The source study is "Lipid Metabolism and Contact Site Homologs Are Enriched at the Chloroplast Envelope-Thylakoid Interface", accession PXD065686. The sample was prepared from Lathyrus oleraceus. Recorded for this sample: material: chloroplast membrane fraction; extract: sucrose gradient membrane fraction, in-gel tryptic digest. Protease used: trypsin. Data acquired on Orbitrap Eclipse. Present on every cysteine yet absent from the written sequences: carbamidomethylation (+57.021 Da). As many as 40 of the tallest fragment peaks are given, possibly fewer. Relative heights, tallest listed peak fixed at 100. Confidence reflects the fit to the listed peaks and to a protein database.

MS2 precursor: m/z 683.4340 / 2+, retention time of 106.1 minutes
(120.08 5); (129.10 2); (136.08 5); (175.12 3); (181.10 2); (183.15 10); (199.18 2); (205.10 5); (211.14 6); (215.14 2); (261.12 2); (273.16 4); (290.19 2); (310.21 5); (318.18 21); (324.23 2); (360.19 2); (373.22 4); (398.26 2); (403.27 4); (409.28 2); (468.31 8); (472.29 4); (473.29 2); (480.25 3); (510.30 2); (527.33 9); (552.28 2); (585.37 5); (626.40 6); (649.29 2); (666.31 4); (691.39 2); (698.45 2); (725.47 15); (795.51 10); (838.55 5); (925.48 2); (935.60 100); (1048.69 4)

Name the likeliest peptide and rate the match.
FGIIPIVVPVGVR (prob. 99%)

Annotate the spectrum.
175.12 = y1; 527.33 = y5; 626.40 = y6; 725.47 = y7; 838.55 = y8; 935.60 = y9; 468.31 = y9^2+; 1048.69 = y10; 205.10 = b2; 318.18 = b3; 510.30 = b5-H2O; 290.19 = a3; 183.15 = internal IP-CO; 211.14 = internal IP; 310.21 = internal PIV; 324.23 = internal IIP; 409.28 = internal PIVV; 120.08 = F immonium
Probable co-eluting peptide: FPYVIAYAPTEPLLVPTR [z=3] - 373.22 = y3; 472.29 = y4; 585.37 = y5; 691.39 = b6; 698.45 = y6; 795.51 = y7; 925.48 = b8